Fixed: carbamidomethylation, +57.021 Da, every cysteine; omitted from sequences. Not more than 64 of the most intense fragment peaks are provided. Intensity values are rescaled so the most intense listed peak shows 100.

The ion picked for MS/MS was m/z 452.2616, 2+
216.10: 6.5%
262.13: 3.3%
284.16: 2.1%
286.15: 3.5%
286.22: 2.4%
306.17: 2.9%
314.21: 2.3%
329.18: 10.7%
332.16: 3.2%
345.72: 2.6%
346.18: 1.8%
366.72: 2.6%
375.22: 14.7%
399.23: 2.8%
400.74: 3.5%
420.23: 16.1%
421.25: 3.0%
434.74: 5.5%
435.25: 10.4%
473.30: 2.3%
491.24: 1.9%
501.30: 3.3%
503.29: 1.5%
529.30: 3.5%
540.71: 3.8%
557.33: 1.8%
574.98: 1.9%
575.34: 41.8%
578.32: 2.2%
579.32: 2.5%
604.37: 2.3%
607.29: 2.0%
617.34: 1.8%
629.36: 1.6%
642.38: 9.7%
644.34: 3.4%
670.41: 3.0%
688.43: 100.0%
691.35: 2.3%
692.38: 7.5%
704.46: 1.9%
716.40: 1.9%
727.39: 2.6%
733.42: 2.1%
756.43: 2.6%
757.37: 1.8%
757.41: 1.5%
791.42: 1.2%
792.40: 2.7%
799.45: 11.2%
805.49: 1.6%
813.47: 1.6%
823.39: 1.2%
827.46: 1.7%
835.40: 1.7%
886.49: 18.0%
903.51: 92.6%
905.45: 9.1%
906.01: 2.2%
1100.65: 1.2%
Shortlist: {"SQLK[Lactyl]IDK": 0.75}
Fragment assignments: 262.13 y(2); 375.22 y(3); 575.34 y(4); 688.43 y(5); 216.10 b(2); 329.18 b(3); 529.30 b(4); 642.38 b(5); 757.41 b(6); 557.33 y(4)-H2O; 670.41 y(5)-H2O; 799.45 y(6)-NH3; 501.30 a(4); 903.51 prec; 314.21 int LK[Lactyl]

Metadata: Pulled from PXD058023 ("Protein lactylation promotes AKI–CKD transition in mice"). The sample analysed here came from Mus musculus. Sample details: material: kidney. Proteins were proteolysed with trypsin. For these measurements the instrument was timsTOF Pro. Fragments with a clear isotope pattern were recalculated as singly charged ions.